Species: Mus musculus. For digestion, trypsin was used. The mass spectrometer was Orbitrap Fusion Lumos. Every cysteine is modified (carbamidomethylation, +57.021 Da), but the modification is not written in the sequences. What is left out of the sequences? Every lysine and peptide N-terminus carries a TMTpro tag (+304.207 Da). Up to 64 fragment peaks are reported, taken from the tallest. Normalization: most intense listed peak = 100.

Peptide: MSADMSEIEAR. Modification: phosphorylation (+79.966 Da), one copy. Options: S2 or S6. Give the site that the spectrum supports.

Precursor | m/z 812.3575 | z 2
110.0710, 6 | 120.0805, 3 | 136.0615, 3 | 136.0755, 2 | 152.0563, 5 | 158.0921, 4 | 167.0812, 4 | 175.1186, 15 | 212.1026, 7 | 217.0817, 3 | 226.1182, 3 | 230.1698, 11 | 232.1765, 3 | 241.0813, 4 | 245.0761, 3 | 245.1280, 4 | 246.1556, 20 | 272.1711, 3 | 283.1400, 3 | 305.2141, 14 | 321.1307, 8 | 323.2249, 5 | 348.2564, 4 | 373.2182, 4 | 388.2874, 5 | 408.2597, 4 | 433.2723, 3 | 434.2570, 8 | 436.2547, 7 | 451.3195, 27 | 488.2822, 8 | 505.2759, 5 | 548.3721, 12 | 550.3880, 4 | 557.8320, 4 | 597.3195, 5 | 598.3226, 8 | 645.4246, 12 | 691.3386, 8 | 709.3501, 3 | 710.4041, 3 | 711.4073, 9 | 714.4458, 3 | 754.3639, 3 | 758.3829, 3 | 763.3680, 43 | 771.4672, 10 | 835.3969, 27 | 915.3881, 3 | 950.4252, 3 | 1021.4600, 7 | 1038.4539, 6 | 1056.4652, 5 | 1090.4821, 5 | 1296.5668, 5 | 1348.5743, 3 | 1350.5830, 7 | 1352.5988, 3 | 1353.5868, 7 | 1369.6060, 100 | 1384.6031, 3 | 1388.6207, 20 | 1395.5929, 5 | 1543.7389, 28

With the modification at S2, the peptide reads MS[Phospho]ADMSEIEAR. Localization to S2 is in line with y7 at 835.3969, y8 at 950.4252 and y9 at 1021.4600; localization to S6 is not.

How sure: 0.99
Marked peaks: 175.1186 y1 | 246.1556 y2 | 488.2822 y4 | 835.3969 y7 | 950.4252 y8 | 1021.4600 y9 | 436.2547 b1 | 158.0921 y1-17 | 1090.4821 y10-98 | 505.2759 b2-98 | 691.3386 b4-98 | 1038.4539 b7-98 | 408.2597 a1 | 763.3680 precursor-98(2+) | 305.2141 tag ion